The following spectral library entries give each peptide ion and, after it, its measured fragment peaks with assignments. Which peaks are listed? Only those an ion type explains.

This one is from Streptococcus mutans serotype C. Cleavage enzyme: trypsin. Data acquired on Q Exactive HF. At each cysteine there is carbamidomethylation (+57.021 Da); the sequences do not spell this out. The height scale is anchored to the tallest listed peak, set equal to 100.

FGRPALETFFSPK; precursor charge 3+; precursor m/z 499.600
120.081 100 = imm. F,
129.102 35 = y1-H2O,
130.087 18 = y1-NH3,
141.102 3 = int(PA-CO),
147.112 23 = y1,
157.096 3 = y3-H2O(2+),
167.081 22 = int(SP-H2O),
169.096 4 = int(PA),
185.091 4 = int(SP),
221.128 10 = int(TF-CO),
226.154 10 = y2-H2O,
244.165 63 = y2,
249.122 4 = int(TF),
331.196 27 = y3,
361.198 9 = b3,
460.256 11 = y4-H2O,
478.264 22 = y4,
529.286 39 = b5,
625.333 19 = y5,
642.368 25 = b6,
666.353 4 = y12-H2O(2+),
726.371 18 = y6,
743.417 15 = a7,
771.409 16 = b7,
837.406 7 = y7-H2O,
855.410 8 = y7,
872.452 4 = b8
Probability: 99%